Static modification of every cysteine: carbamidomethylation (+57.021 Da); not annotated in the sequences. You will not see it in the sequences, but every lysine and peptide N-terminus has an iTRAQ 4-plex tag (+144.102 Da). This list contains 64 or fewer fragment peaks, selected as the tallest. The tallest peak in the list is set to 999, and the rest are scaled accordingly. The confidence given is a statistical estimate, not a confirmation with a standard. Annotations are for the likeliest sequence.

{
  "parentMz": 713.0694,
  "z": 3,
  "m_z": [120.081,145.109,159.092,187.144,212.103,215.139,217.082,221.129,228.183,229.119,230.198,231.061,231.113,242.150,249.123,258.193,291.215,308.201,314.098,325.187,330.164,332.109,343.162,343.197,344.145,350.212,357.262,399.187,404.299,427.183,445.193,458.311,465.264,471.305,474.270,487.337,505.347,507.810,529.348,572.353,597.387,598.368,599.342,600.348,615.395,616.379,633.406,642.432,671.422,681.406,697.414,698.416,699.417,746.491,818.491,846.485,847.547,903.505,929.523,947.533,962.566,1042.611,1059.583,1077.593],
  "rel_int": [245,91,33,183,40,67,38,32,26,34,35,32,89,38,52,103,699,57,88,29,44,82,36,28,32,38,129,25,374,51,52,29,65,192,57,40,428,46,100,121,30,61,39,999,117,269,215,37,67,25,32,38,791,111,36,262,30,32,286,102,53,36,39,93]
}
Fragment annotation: imm F at 120.081, tag ion at 145.109, TI-CO internal at 187.144, TI internal at 215.139, DT internal at 217.082, FT-CO internal at 221.129, EV internal at 229.119, a1 at 230.198, DD internal at 231.061, FT-H2O internal at 231.113, LQ internal at 242.150, FT internal at 249.123, b1 at 258.193, y1 at 291.215, y4-H2O^2 at 308.201, DDT-H2O internal at 314.098, TLQ-H2O internal at 325.187, TID internal at 330.164, DDT internal at 332.109, VNE internal at 343.162, TLQ internal at 343.197, IDD internal at 344.145, b2 at 357.262, y2 at 404.299, TIDD internal at 445.193, b3 at 471.305, y3-H2O at 487.337, y3 at 505.347, a4 at 572.353, b4 at 600.348, y4-H2O at 615.395, y4-NH3 at 616.379, y4 at 633.406, a5 at 671.422, b5-H2O at 681.406, b5 at 699.417, y5 at 746.491, a6 at 818.491, b6 at 846.485, b7-H2O at 929.523, b7 at 947.533, y7 at 962.566, b8-H2O at 1042.611, y8-H2O at 1059.583, y8 at 1077.593
Possible identities:
1. LVNEVFTIDDTLQTLK - firm, 99%
Formula: C91[13C]6H161N21[15N]2O30 | Monoisotopic mass: 2136.1922 Da | Mass error: -2.7 ppm | Share of listed intensity explained: 90% | Bonds covered: 14 of 15 | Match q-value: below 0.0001 | Order not fixed by the main ion series: D10-T11

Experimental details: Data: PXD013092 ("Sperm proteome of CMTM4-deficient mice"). Species: Mus musculus. Sample conditions: material: sperm; itraq mix: Cmtm4 knockout and wild type. enzyme=trypsin. The peptides were measured on Q Exactive.